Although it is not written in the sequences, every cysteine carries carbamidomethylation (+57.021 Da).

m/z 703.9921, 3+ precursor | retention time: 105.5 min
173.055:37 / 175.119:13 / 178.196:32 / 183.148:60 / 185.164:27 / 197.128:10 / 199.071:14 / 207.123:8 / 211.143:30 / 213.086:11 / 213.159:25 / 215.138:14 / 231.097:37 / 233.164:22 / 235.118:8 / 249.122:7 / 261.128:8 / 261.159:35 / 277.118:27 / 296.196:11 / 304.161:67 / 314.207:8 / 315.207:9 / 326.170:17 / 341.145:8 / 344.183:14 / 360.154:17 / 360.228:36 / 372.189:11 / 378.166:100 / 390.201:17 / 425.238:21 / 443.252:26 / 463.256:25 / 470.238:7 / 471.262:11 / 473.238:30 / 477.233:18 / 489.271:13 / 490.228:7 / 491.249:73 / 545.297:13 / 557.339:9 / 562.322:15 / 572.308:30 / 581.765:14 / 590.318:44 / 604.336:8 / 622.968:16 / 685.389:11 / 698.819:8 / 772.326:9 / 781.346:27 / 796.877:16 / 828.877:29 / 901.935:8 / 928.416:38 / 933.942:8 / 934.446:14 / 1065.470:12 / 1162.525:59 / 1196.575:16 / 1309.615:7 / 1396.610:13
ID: N[Deamidated]GAPIIM[Oxidation]SFPHFYQADER
ID confidence: fairly high, 95%
Elemental formula: C95H136N24O29S
Theoretical neutral mass: 2108.9626 Da
Precursor error: -3.8 ppm
Cleavages seen: 13 of 17
Taxon: Homo sapiens
Precursor neutral mass: 2108.954 Da
Order not shown by the fragments: N1-G2, S8-F9, Y13-Q14, A15-D16
Peak assignments: b2+ = 173.055 | y1+ = 175.119 | y2+ = 304.161 | b4+ = 341.145 | int(PIIM[Oxidation]) = 471.262 | y4+ = 490.228 | y9++ = 581.765 | y15+++ = 622.968 | y11++ = 698.819 | y12++ = 772.326 | y6+ = 781.346 | y13-CH4SO++ = 796.877 | y13++ = 828.877 | y7+ = 928.416 | y15++ = 933.942 | y15++ isotope = 934.446 | y8+ = 1065.470 | y9+ = 1162.525 | y11+ = 1396.610

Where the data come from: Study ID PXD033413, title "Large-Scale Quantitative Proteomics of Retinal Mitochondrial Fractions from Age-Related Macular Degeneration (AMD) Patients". The biological material was derived from Homo sapiens. The digest was prepared with trypsin. Instrument of acquisition: Orbitrap Fusion Lumos.